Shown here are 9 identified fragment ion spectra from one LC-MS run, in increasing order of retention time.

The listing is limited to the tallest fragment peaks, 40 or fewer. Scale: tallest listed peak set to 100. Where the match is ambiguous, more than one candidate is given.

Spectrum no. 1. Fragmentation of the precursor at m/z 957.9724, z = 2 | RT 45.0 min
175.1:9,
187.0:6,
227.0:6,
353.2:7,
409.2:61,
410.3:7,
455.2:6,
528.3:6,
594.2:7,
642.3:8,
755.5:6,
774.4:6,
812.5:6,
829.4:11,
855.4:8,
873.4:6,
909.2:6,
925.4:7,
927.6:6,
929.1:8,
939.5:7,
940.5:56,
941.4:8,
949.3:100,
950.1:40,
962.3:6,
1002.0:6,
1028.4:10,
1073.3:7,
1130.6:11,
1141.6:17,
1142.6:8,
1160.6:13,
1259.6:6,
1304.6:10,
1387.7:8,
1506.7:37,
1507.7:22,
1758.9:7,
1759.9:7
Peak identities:
- parent-H2O^2, 949.3
- y3, 409.2
- b13, 1506.7
- b13+i, 1507.7
- b10, 1141.6
- y10, 1160.6
- b9, 1028.4
- b11, 1304.6
- y1, 175.1
- y12, 1387.7
- b5, 642.3
- y15, 1758.9
- y15+i, 1759.9
- y3+i, 410.3
- y5-NH3, 594.2
- b4, 528.3
- b6, 755.5
- y6, 774.4
First choice: RNQENISSVLYSDSFR, probability 0.99

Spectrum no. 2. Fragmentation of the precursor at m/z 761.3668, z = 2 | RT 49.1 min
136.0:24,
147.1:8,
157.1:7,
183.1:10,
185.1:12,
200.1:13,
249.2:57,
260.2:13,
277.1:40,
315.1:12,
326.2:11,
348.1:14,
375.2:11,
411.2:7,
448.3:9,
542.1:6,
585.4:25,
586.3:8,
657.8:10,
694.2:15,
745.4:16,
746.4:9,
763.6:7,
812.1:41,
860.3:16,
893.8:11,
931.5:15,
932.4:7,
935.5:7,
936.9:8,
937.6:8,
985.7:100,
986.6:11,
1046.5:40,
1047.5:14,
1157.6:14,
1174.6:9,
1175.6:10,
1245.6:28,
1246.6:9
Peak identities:
- a2, 249.2
- b2, 277.1
- y10, 1046.5
- y12, 1245.6
- y5, 585.4
- immonium Y, 136.0
- y7, 745.4
- y8, 860.3
- y9, 931.5
- y10+i, 1047.5
- b3, 348.1
- y11-NH3, 1157.6
- y2, 260.2
- y3, 375.2
- y12+i, 1246.6
- y7+i, 746.4
- a4, 448.3
- y11, 1174.6
- y1, 147.1
- y5+i, 586.3
- y9+i, 932.4
First choice: LYAQDADGCPIDIK, probability 0.90

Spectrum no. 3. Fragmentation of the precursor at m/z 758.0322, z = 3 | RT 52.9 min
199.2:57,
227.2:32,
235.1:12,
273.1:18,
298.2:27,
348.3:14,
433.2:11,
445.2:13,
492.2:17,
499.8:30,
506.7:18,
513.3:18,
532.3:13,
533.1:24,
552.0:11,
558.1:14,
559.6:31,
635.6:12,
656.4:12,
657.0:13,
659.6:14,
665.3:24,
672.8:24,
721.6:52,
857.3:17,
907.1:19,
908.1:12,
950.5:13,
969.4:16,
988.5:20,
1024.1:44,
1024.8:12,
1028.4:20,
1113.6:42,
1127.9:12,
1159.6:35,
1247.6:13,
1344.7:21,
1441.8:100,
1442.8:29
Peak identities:
- y10, 1113.6
- b9, 1159.6
- y9-H2O^2, 499.8
- y12^2, 665.3
- b8-H2O or b17^2, 1028.4
- y6, 659.6
- y4, 445.2
- b5, 656.4
First choice: NYLHQWTCLPDQNDVVQAK, probability 0.90

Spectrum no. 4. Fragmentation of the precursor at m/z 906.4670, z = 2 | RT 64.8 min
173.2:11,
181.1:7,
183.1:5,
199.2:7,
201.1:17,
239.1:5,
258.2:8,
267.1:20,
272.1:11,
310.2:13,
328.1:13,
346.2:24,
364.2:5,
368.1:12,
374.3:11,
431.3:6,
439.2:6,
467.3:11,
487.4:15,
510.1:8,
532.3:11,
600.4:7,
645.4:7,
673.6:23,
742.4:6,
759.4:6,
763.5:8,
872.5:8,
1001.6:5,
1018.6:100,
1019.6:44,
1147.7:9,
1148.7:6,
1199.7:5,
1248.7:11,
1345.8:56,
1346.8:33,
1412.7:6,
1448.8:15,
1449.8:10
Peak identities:
- y9, 1018.6
- y12, 1345.8
- y9+i, 1019.6
- y12+i, 1346.8
- b3-H2O, 346.2
- y12^2, 673.6
- b2, 201.1
- y4, 487.4
- y13, 1448.8
- y11, 1248.7
- b4, 467.3
- y3, 374.3
- a2, 173.2
- y13+i, 1449.8
- y10, 1147.7
- y6, 763.5
- y9^2, 510.1
- y5, 600.4
- a4, 439.2
- y10+i, 1148.7
- y9-NH3, 1001.6
- b3, 364.2
- b2-H2O, 183.1
First choice: VTYCPTEPGTYIINIK, probability 0.90

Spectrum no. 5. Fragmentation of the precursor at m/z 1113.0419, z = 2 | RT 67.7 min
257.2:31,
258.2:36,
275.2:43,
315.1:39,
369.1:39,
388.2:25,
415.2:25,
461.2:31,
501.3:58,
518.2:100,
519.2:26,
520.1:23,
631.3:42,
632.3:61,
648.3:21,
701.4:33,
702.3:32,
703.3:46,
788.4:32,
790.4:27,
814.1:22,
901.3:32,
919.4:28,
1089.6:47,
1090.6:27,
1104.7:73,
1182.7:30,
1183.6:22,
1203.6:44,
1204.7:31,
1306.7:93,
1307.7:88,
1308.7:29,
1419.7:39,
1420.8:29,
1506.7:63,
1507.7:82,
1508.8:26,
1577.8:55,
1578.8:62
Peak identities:
- b5-NH3, 518.2
- y14, 1306.7
- y16, 1506.7
- y17+i, 1578.8
- y5, 632.3
- y4, 501.3
- y17, 1577.8
- y12, 1089.6
- y6, 703.3
- y13, 1203.6
- y2, 275.2
- b6-NH3, 631.3
- y15, 1419.7
- b3, 315.1
- b7-H2O or y15-H2O^2, 701.4
- b8-H2O, 788.4
- b4-NH3, 461.2
- y13+i, 1204.7
- y2-H2O, 257.2
- y15+i, 1420.8
- b9, 919.4
- y7, 790.4
- y12+i, 1090.6
- b5-NH3+i, 519.2
- y3, 388.2
- b6, 648.3
First choice: QGEYGLASICNGGGGASAMLIQK, probability 0.90

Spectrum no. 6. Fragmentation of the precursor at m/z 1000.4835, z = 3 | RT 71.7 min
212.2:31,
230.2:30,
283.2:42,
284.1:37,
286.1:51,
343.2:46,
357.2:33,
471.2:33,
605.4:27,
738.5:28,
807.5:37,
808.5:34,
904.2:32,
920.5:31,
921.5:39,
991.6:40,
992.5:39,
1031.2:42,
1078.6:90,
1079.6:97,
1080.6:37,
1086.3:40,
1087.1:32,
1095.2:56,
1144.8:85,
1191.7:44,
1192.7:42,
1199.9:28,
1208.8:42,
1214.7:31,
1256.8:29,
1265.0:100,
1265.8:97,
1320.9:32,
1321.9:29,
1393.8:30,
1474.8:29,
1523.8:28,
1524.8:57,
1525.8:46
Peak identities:
- y22^2, 1265.0
- y20^2, 1144.8
- y19^2, 1095.2
- b3, 343.2
- y18^2, 1031.2
- y21^2, 1208.8
- b4, 471.2
- b2, 230.2
- y21-H2O^2 or y21-NH3^2, 1199.9
First choice: NDLQLQVQAEQDNLADAEERCDQLIK, probability 0.90

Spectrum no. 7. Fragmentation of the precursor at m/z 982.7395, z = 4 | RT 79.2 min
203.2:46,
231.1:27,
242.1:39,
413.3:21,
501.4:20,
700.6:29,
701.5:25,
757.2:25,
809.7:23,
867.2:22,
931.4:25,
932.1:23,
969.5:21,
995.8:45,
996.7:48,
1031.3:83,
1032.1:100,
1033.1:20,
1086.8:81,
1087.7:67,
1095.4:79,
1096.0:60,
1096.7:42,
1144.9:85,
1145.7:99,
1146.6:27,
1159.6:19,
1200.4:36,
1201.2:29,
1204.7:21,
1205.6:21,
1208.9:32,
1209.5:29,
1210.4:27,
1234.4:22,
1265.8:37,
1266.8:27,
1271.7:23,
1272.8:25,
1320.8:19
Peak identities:
- y20^2, 1144.9
- y18^2, 1031.3
- y19^2, 1095.4
- a2, 203.2
- y17^2, 995.8
- y2-H2O, 242.1
- y21^2, 1208.9
- b12^2, 700.6
- b2, 231.1
- b13^2, 757.2
- y16^2, 931.4
- y14^2, 809.7
- b11, 1271.7
- y15^2, 867.2
- b4-H2O, 413.3
- y10, 1204.7
- y4, 501.4
First choice: MVSLLQEKNDLQLQVQAEQDNLADAEERCDQLIK, probability 0.90

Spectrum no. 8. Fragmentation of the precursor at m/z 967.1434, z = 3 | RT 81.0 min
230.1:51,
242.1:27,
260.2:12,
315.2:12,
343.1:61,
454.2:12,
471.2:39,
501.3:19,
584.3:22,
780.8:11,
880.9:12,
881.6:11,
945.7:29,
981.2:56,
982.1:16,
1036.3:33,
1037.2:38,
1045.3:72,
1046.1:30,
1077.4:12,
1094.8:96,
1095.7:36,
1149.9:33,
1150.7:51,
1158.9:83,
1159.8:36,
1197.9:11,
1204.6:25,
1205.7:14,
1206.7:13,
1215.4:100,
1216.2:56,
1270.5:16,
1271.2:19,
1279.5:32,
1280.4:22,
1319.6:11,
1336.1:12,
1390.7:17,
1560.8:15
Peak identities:
- y22^2, 1215.4
- y20^2, 1094.8
- y21^2, 1158.9
- y19^2, 1045.3
- b3, 343.1
- y18^2, 981.2
- b2, 230.1
- b4, 471.2
- y23^2, 1279.5
- y17^2, 945.7
- y2-H2O or y4-H2O^2, 242.1
- y10, 1204.6
- b5, 584.3
- y4, 501.3
- y12, 1390.7
- y14, 1560.8
- y10+i, 1205.7
- y16^2, 880.9
- y24^2, 1336.1
- y2, 260.2
- b4-NH3, 454.2
- a3, 315.2
- y14^2, 780.8
- y11, 1319.6
First choice: NDLQLQVQAEAEGLADAEERCDQLIK, probability 0.90

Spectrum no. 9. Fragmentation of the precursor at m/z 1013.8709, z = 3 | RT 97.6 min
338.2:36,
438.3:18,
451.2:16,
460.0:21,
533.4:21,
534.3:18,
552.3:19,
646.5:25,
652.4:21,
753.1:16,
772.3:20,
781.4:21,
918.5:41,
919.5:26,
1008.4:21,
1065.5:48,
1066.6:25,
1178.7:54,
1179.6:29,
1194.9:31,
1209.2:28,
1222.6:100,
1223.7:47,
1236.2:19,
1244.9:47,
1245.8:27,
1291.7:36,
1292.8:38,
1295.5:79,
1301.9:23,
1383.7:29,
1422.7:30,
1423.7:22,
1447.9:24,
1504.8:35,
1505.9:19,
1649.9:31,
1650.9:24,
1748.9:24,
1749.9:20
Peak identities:
- b11, 1222.6
- y23^2, 1295.5
- y9, 1178.7
- y8, 1065.5
- b11+i, 1223.7
- y22^2, 1244.9
- y7, 918.5
- b24-H2O^2, 1292.8
- y10, 1291.7
- b3, 338.2
- y13, 1504.8
- b16, 1649.9
- b22^2, 1194.9
- b13, 1422.7
- y9+i, 1179.6
- y21^2, 1209.2
- y7+i, 919.5
- y8+i, 1066.6
- y10^2, 646.5
- y12, 1447.9
- b17, 1748.9
- b16+i, 1650.9
- b24^2, 1301.9
- b13+i, 1423.7
- y7^2, 460.0
- y8^2 or y4-H2O, 533.4
- y5, 652.4
- y6, 781.4
- b17+i, 1749.9
- y13+i, 1505.9
- b5, 552.3
- y3, 438.3
- b4, 451.2
- y13^2, 753.1
First choice: [-17.0265]-QLLLTADDRVNPCIGGVILFHETLYQK, probability 0.90

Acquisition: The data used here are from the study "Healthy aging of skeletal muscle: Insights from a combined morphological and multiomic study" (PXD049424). Sample from Homo sapiens. Experimental condition: material: skeletal muscle biopsy; clinical group: healthy (no neuromuscular disorder); extract: whole tissue protein lysate, tryptic digest. The digest was prepared with trypsin. Instrument: Orbitrap Fusion Lumos (fragmentation by HCD). Low-resolution MS/MS; allow 0.5 m/z on fragment masses.